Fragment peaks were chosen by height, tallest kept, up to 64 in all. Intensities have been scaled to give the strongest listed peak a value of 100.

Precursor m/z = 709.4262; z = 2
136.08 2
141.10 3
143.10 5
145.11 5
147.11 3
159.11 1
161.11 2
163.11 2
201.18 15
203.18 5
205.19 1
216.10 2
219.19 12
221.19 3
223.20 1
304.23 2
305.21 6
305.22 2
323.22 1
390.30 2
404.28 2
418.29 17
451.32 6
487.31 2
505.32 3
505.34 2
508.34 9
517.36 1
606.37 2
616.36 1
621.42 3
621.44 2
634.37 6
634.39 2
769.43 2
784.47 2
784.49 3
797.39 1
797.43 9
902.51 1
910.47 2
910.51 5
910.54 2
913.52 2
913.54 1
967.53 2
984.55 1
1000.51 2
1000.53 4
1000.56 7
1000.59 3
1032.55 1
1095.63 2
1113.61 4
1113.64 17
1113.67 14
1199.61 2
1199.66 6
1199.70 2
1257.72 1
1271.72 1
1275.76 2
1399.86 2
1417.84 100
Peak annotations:
451.32 y1
508.34 y2
621.42 y3
784.49 y4
913.52 y5
1000.56 y6
418.29 b1
505.32 b2
634.37 b3
797.43 b4
910.51 b5
967.53 b6
487.31 b2-18
616.36 b3-18
390.30 a1
606.37 a3
769.43 a4
1417.84 precursor
136.08 imm Y
305.21 intact tag
Peptide: [iTRAQ8plex]-LSEYIGK[iTRAQ8plex]
Chance of being right: 99%
Alternatives: none close
Molecular formula: C51[13C]14H108N14[15N]2O18
Matched intensity: 56%
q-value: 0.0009
Residues whose order the peaks leave open: none

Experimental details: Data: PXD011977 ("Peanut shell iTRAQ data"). Material from Arachis hypogaea was analysed. The sample: run type: fraction series; material: shell; extract: high-pH reversed-phase peptide fraction; itraq channels: mixed treatment conditions. Digestion protease: trypsin. Which instrument? TripleTOF 5600.